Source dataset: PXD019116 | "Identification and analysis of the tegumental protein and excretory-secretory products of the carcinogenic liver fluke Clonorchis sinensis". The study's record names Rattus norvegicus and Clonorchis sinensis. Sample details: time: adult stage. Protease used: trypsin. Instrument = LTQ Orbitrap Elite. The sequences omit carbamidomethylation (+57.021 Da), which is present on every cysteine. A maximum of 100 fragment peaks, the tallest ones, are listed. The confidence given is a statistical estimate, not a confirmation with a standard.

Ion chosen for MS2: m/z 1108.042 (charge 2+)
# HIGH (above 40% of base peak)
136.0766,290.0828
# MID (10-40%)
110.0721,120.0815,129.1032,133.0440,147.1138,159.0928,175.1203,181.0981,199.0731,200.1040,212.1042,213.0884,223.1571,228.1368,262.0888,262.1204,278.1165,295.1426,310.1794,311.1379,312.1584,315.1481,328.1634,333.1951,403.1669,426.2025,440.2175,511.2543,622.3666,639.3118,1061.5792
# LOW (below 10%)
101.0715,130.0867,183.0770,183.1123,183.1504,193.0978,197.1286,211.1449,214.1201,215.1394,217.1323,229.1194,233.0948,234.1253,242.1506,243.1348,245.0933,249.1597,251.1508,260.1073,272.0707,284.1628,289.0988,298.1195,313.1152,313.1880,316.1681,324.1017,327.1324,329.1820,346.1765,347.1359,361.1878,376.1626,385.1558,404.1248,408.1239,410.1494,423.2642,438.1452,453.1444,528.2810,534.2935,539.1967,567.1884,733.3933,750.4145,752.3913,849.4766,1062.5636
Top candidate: GGYCELVNFNPDVQAQLYK (prob. 99%)
Chemical formula: C99H147N25O31S; Calculated mass: 2214.0416 Da; Bonds covered: 10 of 18; Measured neutral mass: 2214.069 Da
Ions assigned:
y1 147.11
y2 310.18
y3 423.26
y5 622.37
y6 750.41
y7 849.48
y9 1061.58
b3 278.12
b4 438.15
b5 567.19
y1-H2O 129.10
y1-NH3 130.09
y4-NH3 534.29
y6-NH3 733.39
b3-H2O 260.11
a4 410.15
a5 539.20
int. PDV 312.16
int. AQL 313.19
int. NPD 327.13
int. QAQ 328.16
int. VNF 361.19
int. NFN 376.16
int. CEL-H2O 385.16
int. CEL 403.17
int. NPDV 426.20
int. PDVQ 440.22
int. YCE 453.14
int. PDVQA 511.25
int. PDVQAQ 639.31
Q immonium 101.07
F immonium 120.08
C(cam) immonium 133.04
Y immonium 136.08